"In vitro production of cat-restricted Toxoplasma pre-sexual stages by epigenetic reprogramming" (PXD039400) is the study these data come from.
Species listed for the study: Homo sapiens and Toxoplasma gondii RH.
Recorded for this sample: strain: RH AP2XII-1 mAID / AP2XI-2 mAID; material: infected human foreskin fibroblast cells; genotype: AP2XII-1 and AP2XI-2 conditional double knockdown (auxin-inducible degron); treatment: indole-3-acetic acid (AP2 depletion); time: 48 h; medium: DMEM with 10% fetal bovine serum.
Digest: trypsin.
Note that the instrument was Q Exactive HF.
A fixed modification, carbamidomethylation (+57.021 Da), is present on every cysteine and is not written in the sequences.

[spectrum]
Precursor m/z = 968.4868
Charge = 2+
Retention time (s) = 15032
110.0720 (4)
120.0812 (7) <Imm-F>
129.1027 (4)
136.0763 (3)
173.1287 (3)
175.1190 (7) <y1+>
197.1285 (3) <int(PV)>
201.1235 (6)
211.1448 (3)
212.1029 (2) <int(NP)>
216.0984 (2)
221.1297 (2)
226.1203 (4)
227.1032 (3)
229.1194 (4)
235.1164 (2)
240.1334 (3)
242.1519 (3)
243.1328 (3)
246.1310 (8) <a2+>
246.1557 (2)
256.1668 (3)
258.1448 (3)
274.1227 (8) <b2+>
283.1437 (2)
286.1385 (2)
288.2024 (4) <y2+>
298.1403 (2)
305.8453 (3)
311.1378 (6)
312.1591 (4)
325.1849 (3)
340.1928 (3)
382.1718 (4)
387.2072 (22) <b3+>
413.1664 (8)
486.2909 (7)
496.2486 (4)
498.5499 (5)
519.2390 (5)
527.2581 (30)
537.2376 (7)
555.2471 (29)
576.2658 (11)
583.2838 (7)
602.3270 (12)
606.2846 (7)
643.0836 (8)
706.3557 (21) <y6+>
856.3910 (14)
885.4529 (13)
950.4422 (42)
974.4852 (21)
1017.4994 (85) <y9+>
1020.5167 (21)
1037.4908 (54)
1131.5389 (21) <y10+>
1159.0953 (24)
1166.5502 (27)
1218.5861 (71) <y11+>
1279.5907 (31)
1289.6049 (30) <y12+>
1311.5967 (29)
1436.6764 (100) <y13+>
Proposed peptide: CLLLFASNPVDESMAIR (0.99)
Modifications: only the fixed ones; Chemical formula: C84H138N22O26S2; Explained intensity: 44%; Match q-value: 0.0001; Source protein: Sec7 domain-containing protein (BN1205_069320, V4ZFZ2); Location: 2333-2349; Taxon: Toxoplasma gondii; Observed mass: 1934.959 Da; Order taken from the database: C1-L2, P9-D11, E12-A15